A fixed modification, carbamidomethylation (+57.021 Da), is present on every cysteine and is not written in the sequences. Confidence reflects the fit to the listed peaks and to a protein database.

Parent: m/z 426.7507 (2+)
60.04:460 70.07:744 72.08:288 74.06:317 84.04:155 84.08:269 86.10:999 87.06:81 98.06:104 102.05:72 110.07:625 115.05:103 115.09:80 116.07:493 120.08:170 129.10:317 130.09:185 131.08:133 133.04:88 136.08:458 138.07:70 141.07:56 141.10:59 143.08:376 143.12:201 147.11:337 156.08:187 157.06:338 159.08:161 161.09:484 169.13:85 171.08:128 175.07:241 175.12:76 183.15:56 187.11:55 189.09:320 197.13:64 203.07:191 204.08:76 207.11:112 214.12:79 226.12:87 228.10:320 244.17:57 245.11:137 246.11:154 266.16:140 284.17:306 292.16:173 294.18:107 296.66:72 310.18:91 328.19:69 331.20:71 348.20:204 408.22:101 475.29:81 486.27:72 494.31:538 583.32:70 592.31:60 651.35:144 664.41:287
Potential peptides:
1. STGLPLHK, confident
Calculated mass: 851.4865 Da
Precursor error: +0.4 ppm
Cleavages seen: 5 of 7
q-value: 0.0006
Order not fixed by the main ion series: S1-T2, P5-L6
Labelled peaks: 60.04 (a1), 70.07 (Imm-P), 74.06 (Imm-T), 84.08 (Imm-K-17), 86.10 (Imm-L/I), 110.07 (Imm-H), 129.10 (y1-18), 130.09 (y1-17), 131.08 (internal-TG-28), 141.07 (internal-TG-18), 147.11 (y1), 159.08 (internal-TG), 161.09 (a2), 171.08 (b2-18), 189.09 (b2), 228.10 (b3-18), 246.11 (b3), 266.16 (y2-18), 284.17 (y2), 348.20 (internal-PLH), 494.31 (y4), 664.41 (y6)

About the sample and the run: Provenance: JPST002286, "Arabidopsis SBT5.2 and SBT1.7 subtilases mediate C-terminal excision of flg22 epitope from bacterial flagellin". Sample details: organism: Arabidopsis thaliana; strain: Columbia; material: leaf apoplastic fluid; genotype: wild type; extract: Lys-C/trypsin digest. The protein sample was treated with trypsin for digestion. The instrument in this experiment was Q Exactive; ions were fragmented by HCD.